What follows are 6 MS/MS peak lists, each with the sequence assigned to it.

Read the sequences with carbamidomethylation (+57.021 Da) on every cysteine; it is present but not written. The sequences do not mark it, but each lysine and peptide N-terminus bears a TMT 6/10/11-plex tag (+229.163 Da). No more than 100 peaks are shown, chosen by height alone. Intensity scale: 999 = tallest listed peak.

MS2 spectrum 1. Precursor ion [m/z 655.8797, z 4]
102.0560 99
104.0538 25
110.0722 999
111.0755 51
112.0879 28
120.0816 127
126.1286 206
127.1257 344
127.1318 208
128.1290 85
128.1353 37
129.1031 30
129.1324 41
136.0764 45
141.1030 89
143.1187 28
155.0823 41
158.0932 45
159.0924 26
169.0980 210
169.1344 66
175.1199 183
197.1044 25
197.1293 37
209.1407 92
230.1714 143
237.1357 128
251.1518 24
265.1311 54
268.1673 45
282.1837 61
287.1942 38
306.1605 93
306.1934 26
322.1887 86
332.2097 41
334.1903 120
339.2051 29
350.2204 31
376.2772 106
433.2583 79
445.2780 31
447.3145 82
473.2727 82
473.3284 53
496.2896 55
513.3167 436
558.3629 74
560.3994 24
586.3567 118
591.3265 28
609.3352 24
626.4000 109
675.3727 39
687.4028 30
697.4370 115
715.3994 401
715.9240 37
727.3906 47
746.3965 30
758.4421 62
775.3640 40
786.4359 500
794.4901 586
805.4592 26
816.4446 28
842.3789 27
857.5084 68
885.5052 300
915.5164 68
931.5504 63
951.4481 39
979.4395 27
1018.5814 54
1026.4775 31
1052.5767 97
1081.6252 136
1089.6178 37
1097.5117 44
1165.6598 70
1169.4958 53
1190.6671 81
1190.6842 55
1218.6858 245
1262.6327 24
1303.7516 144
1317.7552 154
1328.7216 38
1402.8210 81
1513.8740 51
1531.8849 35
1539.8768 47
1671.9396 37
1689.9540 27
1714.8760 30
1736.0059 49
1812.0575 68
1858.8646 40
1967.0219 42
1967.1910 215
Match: GWLEAVPVHVITASHPALPGLAR - confident
Mods: only the fixed ones
Elemental formula: C119[13C]4H195N32[15N]O30
Precursor mass error: +1.7 ppm
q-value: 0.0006
Identified fragments:
* 102.0560 = imm. E
* 110.0722 = imm. H
* 111.0755 = imm. H 13C
* 112.0879 = imm. R-NH3
* 126.1286 = reporter
* 127.1257 = reporter
* 127.1318 = reporter
* 128.1290 = reporter
* 128.1353 = reporter
* 129.1324 = reporter
* 141.1030 = internal PA-CO
* 155.0823 = internal PG
* 158.0932 = y1-NH3
* 159.0924 = imm. W
* 169.0980 = internal PA
* 169.1344 = internal VP-CO
* 175.1199 = y1
* 197.1293 = internal VP
* 209.1407 = internal VH-CO
* 230.1714 = intact tag
* 237.1357 = internal VH
* 268.1673 = internal AVP
* 282.1837 = internal PAL
* 287.1942 = b1
* 334.1903 = internal PVH
* 339.2051 = internal ALPG
* 350.2204 = internal HVI
* 433.2583 = internal VPVH
* 445.2780 = a2
* 473.2727 = b2
* 496.2896 = y5-NH3
* 513.3167 = y5
* 558.3629 = a3
* 586.3567 = b3
* 626.4000 = y6
* 687.4028 = a4
* 697.4370 = y7
* 715.3994 = b4
* 715.9240 = b11++
* 758.4421 = a5
* 786.4359 = b5
* 794.4901 = y8
* 857.5084 = a6
* 885.5052 = b6
* 931.5504 = y9
* 1018.5814 = y10
* 1081.6252 = b8
* 1089.6178 = y11
* 1190.6671 = y12
* 1190.6842 = a9
* 1218.6858 = b9
* 1303.7516 = y13
* 1317.7552 = b10
* 1402.8210 = y14
* 1513.8740 = b12-H2O
* 1531.8849 = b12
* 1539.8768 = y15
* 1671.9396 = b14-H2O
* 1689.9540 = b14
* 1736.0059 = y17

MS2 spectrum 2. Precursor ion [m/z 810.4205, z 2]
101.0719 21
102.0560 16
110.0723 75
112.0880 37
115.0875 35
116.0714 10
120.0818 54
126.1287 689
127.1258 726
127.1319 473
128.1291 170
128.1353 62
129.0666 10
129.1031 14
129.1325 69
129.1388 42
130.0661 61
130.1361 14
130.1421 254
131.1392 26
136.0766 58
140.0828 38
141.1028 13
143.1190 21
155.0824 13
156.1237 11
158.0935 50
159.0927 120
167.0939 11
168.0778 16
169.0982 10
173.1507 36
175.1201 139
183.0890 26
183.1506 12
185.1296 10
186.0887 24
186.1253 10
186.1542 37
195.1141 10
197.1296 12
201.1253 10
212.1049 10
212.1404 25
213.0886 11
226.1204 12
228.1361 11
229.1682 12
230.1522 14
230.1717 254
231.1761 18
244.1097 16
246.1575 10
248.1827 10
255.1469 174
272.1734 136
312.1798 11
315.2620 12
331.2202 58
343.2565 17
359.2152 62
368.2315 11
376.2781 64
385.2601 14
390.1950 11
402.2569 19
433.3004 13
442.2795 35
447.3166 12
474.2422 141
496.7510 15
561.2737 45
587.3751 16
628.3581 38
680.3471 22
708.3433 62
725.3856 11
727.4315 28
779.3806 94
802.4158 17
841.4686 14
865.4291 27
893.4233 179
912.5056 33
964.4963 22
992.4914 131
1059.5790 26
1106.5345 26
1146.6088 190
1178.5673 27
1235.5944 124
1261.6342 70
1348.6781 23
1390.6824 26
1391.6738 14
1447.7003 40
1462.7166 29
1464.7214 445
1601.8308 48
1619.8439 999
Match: EDSFANVWGIPR - confident
Mods: only the fixed ones
Elemental formula: C71[13C]4H111N18[15N]O21
Precursor mass error: -2.6 ppm
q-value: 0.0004
Identified fragments:
* 102.0560 = imm. E
* 112.0880 = imm. R-NH3
* 120.0818 = imm. F
* 126.1287 = reporter
* 127.1258 = reporter
* 127.1319 = reporter
* 128.1291 = reporter
* 128.1353 = reporter
* 129.1325 = reporter
* 129.1388 = reporter
* 130.1361 = reporter
* 130.1421 = reporter
* 131.1392 = reporter
* 158.0935 = y1-NH3
* 159.0927 = imm. W
* 175.1201 = y1
* 186.0887 = internal AN
* 230.1717 = intact tag
* 231.1761 = intact tag 13C
* 244.1097 = internal WG
* 255.1469 = y2-NH3
* 272.1734 = y2
* 331.2202 = a1
* 359.2152 = b1
* 368.2315 = y3-NH3
* 385.2601 = y3
* 442.2795 = y4
* 474.2422 = b2
* 561.2737 = b3
* 628.3581 = y5
* 680.3471 = a4
* 708.3433 = b4
* 727.4315 = y6
* 779.3806 = b5
* 841.4686 = y7
* 865.4291 = a6
* 893.4233 = b6
* 912.5056 = y8
* 964.4963 = a7
* 992.4914 = b7
* 1059.5790 = y9
* 1146.6088 = y10
* 1178.5673 = b8
* 1235.5944 = b9
* 1261.6342 = y11
* 1348.6781 = b10
* 1619.8439 = prec

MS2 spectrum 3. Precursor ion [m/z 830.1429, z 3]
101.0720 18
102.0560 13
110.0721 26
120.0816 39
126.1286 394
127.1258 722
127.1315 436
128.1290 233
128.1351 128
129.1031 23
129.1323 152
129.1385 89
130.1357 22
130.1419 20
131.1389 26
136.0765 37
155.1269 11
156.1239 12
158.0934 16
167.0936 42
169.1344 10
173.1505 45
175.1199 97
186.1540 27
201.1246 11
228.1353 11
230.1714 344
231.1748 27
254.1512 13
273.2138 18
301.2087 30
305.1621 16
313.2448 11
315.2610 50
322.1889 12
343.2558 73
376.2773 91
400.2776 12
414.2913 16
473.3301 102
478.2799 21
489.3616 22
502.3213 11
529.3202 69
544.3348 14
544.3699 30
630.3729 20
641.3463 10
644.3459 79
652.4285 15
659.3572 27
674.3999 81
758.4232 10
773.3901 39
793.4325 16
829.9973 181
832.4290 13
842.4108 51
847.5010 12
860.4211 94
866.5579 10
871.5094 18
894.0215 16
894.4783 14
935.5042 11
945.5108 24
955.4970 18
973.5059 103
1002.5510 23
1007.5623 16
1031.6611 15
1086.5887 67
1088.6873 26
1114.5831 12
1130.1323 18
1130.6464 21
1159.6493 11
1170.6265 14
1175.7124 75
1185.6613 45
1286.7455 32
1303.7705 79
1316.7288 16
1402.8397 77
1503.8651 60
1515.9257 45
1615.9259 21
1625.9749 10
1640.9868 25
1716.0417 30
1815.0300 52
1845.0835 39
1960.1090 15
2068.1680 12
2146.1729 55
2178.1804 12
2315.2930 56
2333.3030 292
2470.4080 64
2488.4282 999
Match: LGEDESLLVQSGKPVGVFR - confident
Mods: only the fixed ones
Elemental formula: C106[13C]8H188N26[15N]2O33
Precursor mass error: -1.4 ppm
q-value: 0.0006
Identified fragments:
* 101.0720 = imm. Q
* 102.0560 = imm. E
* 120.0816 = imm. F
* 126.1286 = reporter
* 127.1258 = reporter
* 127.1315 = reporter
* 128.1290 = reporter
* 128.1351 = reporter
* 129.1323 = reporter
* 129.1385 = reporter
* 130.1357 = reporter
* 130.1419 = reporter
* 131.1389 = reporter
* 158.0934 = y1-NH3
* 175.1199 = y1
* 230.1714 = intact tag
* 231.1748 = intact tag 13C
* 254.1512 = internal PVG
* 305.1621 = y2-NH3
* 315.2610 = a1
* 322.1889 = y2
* 343.2558 = b1
* 400.2776 = b2
* 478.2799 = y4
* 502.3213 = internal SGK
* 529.3202 = b3
* 644.3459 = b4
* 674.3999 = y6
* 773.3901 = b5
* 832.4290 = a6
* 842.4108 = b6-H2O
* 860.4211 = b6
* 945.5108 = a7
* 955.4970 = b7-H2O
* 973.5059 = b7
* 1031.6611 = y7
* 1086.5887 = b8
* 1088.6873 = y8
* 1175.7124 = y9
* 1185.6613 = b9
* 1286.7455 = y10-NH3
* 1303.7705 = y10
* 1402.8397 = y11
* 1515.9257 = y12
* 1716.0417 = y14
* 1815.0300 = b13
* 1845.0835 = y15
* 1960.1090 = y16
* 2068.1680 = b16
* 2146.1729 = y18
* 2488.4282 = prec

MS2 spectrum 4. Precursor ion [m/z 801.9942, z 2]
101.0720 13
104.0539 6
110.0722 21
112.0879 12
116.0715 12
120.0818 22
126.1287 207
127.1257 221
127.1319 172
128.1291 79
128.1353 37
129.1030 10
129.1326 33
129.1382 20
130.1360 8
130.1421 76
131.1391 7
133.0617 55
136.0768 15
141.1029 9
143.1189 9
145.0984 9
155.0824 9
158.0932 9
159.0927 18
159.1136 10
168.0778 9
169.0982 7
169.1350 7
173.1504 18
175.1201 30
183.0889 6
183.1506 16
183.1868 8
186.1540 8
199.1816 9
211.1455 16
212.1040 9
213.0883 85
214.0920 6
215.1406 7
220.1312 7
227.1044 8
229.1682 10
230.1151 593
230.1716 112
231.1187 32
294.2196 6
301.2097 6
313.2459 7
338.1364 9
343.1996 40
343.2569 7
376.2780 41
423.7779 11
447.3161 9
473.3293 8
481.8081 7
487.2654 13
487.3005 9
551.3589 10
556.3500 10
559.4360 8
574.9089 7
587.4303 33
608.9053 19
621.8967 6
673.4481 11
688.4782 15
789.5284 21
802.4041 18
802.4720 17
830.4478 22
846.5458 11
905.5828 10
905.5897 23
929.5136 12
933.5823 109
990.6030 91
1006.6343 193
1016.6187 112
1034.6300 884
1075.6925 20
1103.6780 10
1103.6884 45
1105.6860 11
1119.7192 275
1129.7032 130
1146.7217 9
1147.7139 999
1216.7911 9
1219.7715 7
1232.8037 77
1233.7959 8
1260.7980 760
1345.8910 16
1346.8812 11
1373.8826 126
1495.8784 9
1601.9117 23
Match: KTTGSTILLPN - confident
Mods: only the fixed ones
Elemental formula: C66[13C]8H129N15[15N]2O21
Precursor mass error: -1.2 ppm
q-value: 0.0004
Identified fragments:
* 126.1287 = reporter
* 127.1257 = reporter
* 127.1319 = reporter
* 128.1291 = reporter
* 128.1353 = reporter
* 129.1326 = reporter
* 129.1382 = reporter
* 130.1360 = reporter
* 130.1421 = reporter
* 131.1391 = reporter
* 133.0617 = y1
* 183.1506 = internal LP-CO
* 211.1455 = internal LP
* 212.1040 = y2-H2O
* 213.0883 = y2-NH3
* 214.0920 = y2-NH3 13C
* 215.1406 = internal TI
* 230.1151 = y2
* 230.1716 = intact tag
* 231.1187 = y2 13C
* 343.1996 = y3
* 559.4360 = a1
* 587.4303 = b1
* 621.8967 = b8-H2O++
* 688.4782 = b2
* 789.5284 = b3
* 846.5458 = b4
* 905.5897 = a5
* 933.5823 = b5
* 1006.6343 = a6
* 1016.6187 = b6-H2O
* 1034.6300 = b6
* 1119.7192 = a7
* 1129.7032 = b7-H2O
* 1147.7139 = b7
* 1232.8037 = a8
* 1260.7980 = b8
* 1345.8910 = a9
* 1373.8826 = b9

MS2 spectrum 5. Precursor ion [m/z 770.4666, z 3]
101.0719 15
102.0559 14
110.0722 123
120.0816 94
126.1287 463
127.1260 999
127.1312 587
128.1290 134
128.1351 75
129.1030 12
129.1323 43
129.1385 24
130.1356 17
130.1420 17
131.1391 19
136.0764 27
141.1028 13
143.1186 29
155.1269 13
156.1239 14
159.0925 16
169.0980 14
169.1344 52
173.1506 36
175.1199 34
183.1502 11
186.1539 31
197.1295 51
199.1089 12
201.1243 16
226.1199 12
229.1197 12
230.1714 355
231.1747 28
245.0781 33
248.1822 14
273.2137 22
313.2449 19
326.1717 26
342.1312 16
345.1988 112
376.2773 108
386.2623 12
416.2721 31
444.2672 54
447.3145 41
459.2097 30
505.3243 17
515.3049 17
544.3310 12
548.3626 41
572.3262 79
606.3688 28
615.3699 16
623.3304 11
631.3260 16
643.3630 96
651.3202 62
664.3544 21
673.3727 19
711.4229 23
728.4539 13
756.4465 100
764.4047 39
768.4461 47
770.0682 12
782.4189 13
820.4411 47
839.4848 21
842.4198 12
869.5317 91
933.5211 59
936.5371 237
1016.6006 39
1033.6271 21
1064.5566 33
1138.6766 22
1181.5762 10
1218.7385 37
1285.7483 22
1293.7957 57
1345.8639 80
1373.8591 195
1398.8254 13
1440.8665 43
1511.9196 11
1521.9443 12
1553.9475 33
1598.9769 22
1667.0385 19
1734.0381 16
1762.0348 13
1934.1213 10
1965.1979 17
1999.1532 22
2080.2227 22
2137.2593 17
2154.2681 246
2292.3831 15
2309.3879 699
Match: DVQALLFKPAGYTAK - confident
Mods: only the fixed ones
Elemental formula: C100[13C]12H180N21[15N]3O27
Precursor mass error: +0.7 ppm
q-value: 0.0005
Identified fragments:
* 101.0719 = imm. Q
* 120.0816 = imm. F
* 126.1287 = reporter
* 127.1260 = reporter
* 127.1312 = reporter
* 128.1290 = reporter
* 128.1351 = reporter
* 129.1323 = reporter
* 129.1385 = reporter
* 130.1356 = reporter
* 130.1420 = reporter
* 131.1391 = reporter
* 136.0764 = imm. Y
* 226.1199 = internal PAG
* 230.1714 = intact tag
* 231.1747 = intact tag 13C
* 345.1988 = b1
* 376.2773 = y1
* 416.2721 = a2
* 444.2672 = b2
* 447.3145 = y2
* 544.3310 = a3
* 548.3626 = y3
* 572.3262 = b3
* 615.3699 = a4
* 643.3630 = b4
* 711.4229 = y4
* 728.4539 = a5
* 756.4465 = b5
* 768.4461 = y5
* 839.4848 = y6
* 869.5317 = b6
* 936.5371 = y7
* 1016.6006 = b7
* 1293.7957 = y8
* 1345.8639 = a8
* 1373.8591 = b8
* 1440.8665 = y9
* 1553.9475 = y10
* 1598.9769 = b11
* 1667.0385 = y11
* 1734.0381 = a12
* 1762.0348 = b12
* 1934.1213 = b14
* 1965.1979 = y14
* 2309.3879 = prec

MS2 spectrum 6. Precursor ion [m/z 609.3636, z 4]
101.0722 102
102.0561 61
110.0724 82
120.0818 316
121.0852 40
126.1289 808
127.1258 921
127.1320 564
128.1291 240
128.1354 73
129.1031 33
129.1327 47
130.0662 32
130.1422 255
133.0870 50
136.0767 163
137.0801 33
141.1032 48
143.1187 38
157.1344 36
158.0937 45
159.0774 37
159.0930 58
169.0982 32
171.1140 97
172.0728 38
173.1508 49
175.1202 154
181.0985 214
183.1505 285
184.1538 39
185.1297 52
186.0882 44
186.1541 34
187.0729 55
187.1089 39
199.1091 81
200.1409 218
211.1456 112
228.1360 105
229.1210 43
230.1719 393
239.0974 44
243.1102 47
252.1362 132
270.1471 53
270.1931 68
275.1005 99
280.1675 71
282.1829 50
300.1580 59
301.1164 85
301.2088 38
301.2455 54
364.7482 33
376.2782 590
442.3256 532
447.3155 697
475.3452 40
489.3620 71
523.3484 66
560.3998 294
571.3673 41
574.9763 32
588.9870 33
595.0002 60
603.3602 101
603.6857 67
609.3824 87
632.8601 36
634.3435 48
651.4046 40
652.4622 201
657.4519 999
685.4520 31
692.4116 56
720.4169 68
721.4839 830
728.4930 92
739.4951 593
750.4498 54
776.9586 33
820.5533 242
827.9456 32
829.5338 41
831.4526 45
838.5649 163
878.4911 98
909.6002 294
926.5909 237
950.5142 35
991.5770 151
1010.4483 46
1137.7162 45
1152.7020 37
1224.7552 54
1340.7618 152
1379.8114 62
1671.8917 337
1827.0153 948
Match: VLPLSVALDANGEPTAPLAK - confident
Mods: only the fixed ones
Elemental formula: C105[13C]8H190N24[15N]2O32
Precursor mass error: +0.2 ppm
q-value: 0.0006
Identified fragments:
* 102.0561 = imm. E
* 126.1289 = reporter
* 127.1258 = reporter
* 127.1320 = reporter
* 128.1291 = reporter
* 128.1354 = reporter
* 129.1327 = reporter
* 130.1422 = reporter
* 141.1032 = internal AP-CO
* 143.1187 = internal VA-CO
* 157.1344 = internal AL-CO
* 158.0937 = internal AN-CO
* 159.0774 = internal DA-CO
* 169.0982 = internal AP
* 171.1140 = internal VA
* 172.0728 = internal NG
* 181.0985 = internal PT-H2O
* 183.1505 = internal LP-CO
* 184.1538 = internal LP-CO 13C
* 185.1297 = internal AL
* 186.0882 = internal AN
* 187.0729 = internal DA
* 187.1089 = internal SV
* 199.1091 = internal PT
* 211.1456 = internal LP
* 229.1210 = internal LD
* 230.1719 = intact tag
* 243.1102 = internal ANG
* 252.1362 = internal PTA-H2O
* 270.1471 = internal PTA
* 282.1829 = internal APL
* 300.1580 = internal ALD
* 301.1164 = internal DAN
* 301.2455 = a1
* 364.7482 = y5++
* 376.2782 = y1
* 442.3256 = b2
* 447.3155 = y2
* 560.3998 = y3
* 652.4622 = b4
* 657.4519 = y4
* 721.4839 = b5-H2O
* 728.4930 = y5
* 739.4951 = b5
* 820.5533 = b6-H2O
* 829.5338 = y6
* 838.5649 = b6
* 909.6002 = b7
* 926.5909 = y7
* 1137.7162 = b9
* 1379.8114 = b12

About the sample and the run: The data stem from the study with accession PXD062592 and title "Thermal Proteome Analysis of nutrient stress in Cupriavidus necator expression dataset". The sample material stems from Cupriavidus necator H16. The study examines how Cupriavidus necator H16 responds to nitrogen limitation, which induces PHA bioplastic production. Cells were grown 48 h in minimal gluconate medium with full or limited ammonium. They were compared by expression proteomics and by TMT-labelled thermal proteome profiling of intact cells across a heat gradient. Digestion protease: trypsin. Acquired on Q Exactive. These are deconvoluted peaks, so an ion of higher charge, the precursor included, can appear at its 1+ m/z.